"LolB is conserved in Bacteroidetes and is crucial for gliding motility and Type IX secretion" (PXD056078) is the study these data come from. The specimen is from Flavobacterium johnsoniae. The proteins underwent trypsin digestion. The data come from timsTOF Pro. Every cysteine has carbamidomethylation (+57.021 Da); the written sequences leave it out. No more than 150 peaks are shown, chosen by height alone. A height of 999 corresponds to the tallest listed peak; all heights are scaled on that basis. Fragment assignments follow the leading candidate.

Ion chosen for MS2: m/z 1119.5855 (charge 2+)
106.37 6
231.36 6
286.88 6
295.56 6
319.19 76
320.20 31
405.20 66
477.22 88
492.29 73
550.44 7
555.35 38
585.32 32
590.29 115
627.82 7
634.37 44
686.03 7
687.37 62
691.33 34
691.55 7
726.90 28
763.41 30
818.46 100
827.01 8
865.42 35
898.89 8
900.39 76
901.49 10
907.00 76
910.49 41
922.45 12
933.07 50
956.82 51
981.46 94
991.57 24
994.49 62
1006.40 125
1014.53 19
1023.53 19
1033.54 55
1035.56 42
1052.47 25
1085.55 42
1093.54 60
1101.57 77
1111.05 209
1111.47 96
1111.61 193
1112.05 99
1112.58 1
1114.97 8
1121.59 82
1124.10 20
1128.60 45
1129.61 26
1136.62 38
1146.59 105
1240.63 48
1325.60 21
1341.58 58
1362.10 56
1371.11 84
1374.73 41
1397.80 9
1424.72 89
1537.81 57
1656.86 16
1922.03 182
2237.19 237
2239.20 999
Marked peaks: y3+ at 319.19, y3+ M+1 at 320.20, y6+ at 634.37, y7+ at 763.41, b8-NH3+ at 865.42, y8+ at 910.49, b9-NH3+ at 994.49, b10-NH3+ at 1093.54, parent-NH3++ at 1111.05, y10+ at 1128.60, y10+ M+1 at 1129.61, b11-NH3+ at 1240.63
Proposed peptides:
1) INELLANNEVFAFETTLATK 90%
Modified residues: none
Chemical formula: C101H160N24O33
Monoisotopic mass: 2237.1580 Da
Taxon: Flavobacterium johnsoniae
Order not fixed by the main ion series: I1-V10, F11-A12, T15-L17, A18-K20